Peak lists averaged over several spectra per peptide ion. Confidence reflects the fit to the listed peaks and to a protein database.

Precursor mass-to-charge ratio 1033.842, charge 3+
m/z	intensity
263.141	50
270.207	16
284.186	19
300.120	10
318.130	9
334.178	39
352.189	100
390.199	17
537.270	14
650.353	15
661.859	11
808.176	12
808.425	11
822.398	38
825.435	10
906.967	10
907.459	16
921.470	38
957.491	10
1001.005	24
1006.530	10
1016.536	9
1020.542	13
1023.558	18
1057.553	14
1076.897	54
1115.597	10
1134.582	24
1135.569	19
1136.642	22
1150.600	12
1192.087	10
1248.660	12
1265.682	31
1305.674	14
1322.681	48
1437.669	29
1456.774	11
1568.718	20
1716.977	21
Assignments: [(390.199, "y4"), (537.270, "y5"), (650.353, "y6"), (822.398, "y8"), (921.470, "y9"), (1020.542, "y10"), (1134.582, "y11"), (1437.669, "y14"), (907.459, "b8"), (1006.530, "b9"), (1248.660, "b11"), (1305.674, "b12"), (1135.569, "y11 M+1")]
Peptide: Q(-17.03)QATRPIEVIEGPLM(+15.99)DGMNVVGDLFGEGK [fairly confident]
PTMs: cyclisation to pyroglutamate on Q1 and oxidation on M15
Elemental formula: C134H215N35O45S2
Calculated monoisotopic mass: 3098.5053 Da
Backbone bonds with an ion: 12 of 28
Protein match: Methionine synthase (metH, P13009)

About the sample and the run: Source organism: Escherichia coli. Precursor fragmentation: HCD.